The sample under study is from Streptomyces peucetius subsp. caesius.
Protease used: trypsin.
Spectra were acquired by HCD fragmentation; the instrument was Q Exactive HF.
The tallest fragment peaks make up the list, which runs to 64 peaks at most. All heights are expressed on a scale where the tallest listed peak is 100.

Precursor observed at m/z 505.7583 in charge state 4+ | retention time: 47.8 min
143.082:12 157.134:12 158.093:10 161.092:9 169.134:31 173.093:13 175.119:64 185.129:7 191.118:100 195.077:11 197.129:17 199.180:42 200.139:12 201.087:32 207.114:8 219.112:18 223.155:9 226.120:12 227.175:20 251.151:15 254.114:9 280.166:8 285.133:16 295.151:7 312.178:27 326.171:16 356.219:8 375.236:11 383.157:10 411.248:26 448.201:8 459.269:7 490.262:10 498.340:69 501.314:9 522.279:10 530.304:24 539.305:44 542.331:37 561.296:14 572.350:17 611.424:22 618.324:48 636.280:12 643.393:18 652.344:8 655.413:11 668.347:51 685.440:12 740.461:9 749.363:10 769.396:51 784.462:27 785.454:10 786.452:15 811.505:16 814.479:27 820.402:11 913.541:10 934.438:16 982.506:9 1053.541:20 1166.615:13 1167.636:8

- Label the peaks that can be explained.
  158.09 y1-NH3
175.12 y1
191.12 a2
219.11 b2
295.15 y2-NH3
312.18 y2
411.25 y3
448.20 int(YFH)
522.28 y4-NH3
539.31 y4
652.34 y11++
668.35 y5
769.40 y6
982.51 y8
1053.54 y9
1166.62 y10

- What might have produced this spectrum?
    AFSTYFHLANVTEQVHR (99%)

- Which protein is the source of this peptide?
  Phosphoenolpyruvate carboxylase (ppc, A0ABY6I6E5), residues 73 to 89.

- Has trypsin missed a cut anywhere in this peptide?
  Missed sites: 0.

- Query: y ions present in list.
  y1, y2, y3, y4, y5, y6, y8, y9, y10 and y11.